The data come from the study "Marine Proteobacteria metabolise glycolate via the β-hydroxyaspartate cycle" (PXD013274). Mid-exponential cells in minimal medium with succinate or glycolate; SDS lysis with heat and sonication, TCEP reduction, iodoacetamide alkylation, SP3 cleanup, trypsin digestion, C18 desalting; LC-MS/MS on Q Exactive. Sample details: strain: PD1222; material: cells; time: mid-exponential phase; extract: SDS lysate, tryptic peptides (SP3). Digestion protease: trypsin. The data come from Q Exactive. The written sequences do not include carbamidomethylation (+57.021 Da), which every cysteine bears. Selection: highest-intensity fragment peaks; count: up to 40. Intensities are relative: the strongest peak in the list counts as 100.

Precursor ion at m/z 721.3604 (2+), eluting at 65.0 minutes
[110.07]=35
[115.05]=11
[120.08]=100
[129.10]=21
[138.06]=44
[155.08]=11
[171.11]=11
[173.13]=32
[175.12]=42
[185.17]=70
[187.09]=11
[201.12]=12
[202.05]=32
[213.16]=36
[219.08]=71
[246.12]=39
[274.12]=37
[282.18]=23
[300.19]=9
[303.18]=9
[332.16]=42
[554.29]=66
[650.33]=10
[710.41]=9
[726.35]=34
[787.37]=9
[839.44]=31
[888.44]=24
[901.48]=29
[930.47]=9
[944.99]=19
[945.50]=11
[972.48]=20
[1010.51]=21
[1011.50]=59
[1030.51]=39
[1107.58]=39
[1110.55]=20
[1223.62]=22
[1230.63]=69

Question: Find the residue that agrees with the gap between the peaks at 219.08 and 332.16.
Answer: Between the peaks lies a gap of 113.08, matching leucine or isoleucine (L/I), for which the residue mass is 113.08.

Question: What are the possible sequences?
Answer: AM(ox)LVGDLPYYQR
Probability correct: 0.99
Other possibilities: n/a

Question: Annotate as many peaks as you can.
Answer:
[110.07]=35 [?]
[115.05]=11 [?]
[120.08]=100 [?]
[129.10]=21 [?]
[138.06]=44 [?]
[155.08]=11 [b2-CH4SO]
[171.11]=11 [?]
[173.13]=32 [?]
[175.12]=42 [y1]
[185.17]=70 [?]
[187.09]=11 [?]
[201.12]=12 [?]
[202.05]=32 [?]
[213.16]=36 [?]
[219.08]=71 [b2]
[246.12]=39 [?]
[274.12]=37 [?]
[282.18]=23 [?]
[300.19]=9 [?]
[303.18]=9 [y2]
[332.16]=42 [b3]
[554.29]=66 [?]
[650.33]=10 [?]
[710.41]=9 [?]
[726.35]=34 [y5]
[787.37]=9 [?]
[839.44]=31 [y6]
[888.44]=24 [?]
[901.48]=29 [?]
[930.47]=9 [?]
[944.99]=19 [?]
[945.50]=11 [?]
[972.48]=20 [?]
[1010.51]=21 [?]
[1011.50]=59 [y8]
[1030.51]=39 [?]
[1107.58]=39 [?]
[1110.55]=20 [y9]
[1223.62]=22 [y10]
[1230.63]=69 [?]
Likely also present: IVSIEEQEVAGLR (2+, m/z 721.90): b2 213.16, b3 300.19, y8 901.48, y9 1030.51, y11 1230.63